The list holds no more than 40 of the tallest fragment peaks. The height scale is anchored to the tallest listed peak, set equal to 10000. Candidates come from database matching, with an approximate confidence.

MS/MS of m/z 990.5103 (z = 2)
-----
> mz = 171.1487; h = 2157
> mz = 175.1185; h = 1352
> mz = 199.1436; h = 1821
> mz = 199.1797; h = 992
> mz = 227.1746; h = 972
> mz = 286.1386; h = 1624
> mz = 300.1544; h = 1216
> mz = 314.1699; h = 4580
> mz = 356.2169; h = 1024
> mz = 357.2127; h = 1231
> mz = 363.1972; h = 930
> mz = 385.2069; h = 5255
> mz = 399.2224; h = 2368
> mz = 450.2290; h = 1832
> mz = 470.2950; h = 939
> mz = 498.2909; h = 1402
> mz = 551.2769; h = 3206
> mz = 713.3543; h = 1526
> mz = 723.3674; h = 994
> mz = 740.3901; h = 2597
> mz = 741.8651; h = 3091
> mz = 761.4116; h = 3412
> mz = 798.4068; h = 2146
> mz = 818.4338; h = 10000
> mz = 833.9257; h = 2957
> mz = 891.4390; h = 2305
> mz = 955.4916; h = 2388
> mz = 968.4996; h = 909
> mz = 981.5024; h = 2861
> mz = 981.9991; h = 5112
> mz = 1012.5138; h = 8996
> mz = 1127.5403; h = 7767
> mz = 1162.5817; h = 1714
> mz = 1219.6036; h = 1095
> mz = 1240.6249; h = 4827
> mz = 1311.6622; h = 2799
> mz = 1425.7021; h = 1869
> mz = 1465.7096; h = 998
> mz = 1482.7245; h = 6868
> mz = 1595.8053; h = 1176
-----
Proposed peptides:
1) VVDALGNAIDGHGPITSSTR	secure
Chemical formula: C83H138N26O30 | Calculated monoisotopic mass: 1979.0072 Da | Error: -0.6 ppm | Intensity explained: 97% | Bond coverage: 16 of 19 | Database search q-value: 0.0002 | Protein match: ATP synthase subunit alpha (LOC116299282, A0A6P8ICY6) | Position in protein: 152-171
Peak assignments: a(2) = 171.15, y(1) = 175.12, b(2) = 199.14, internal VDA = 286.14, internal DAL = 300.15, b(3) = 314.17, a(4) = 357.21, y(3) = 363.20, b(4) = 385.21, internal VDAL = 399.22, y(4) = 450.23, a(5) = 470.30, b(5) = 498.29, y(5) = 551.28, y(14)++ = 713.35, b(8)-NH3 = 723.37, b(8) = 740.39, y(15)++ = 741.87, y(7) = 761.41, y(16)++ = 798.41, y(8) = 818.43, y(17)++ = 833.93, y(18)++ = 891.44, y(9) = 955.49, b(10) = 968.50, prec-H2O++ = 981.50, prec-NH3++ = 982.00, y(10) = 1012.51, y(11) = 1127.54, b(12) = 1162.58, b(13) = 1219.60, y(12) = 1240.62, y(13) = 1311.66, y(14) = 1425.70, y(15)-NH3 = 1465.71, y(15) = 1482.72, y(16) = 1595.81

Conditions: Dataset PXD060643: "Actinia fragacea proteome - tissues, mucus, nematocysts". The sample originates from Actinia fragacea. Conditions of this sample: material: nematocysts; extract: SDT buffer protein extract, trypsin digest. Enzyme: trypsin. Tandem mass spectra were obtained on Q Exactive HF.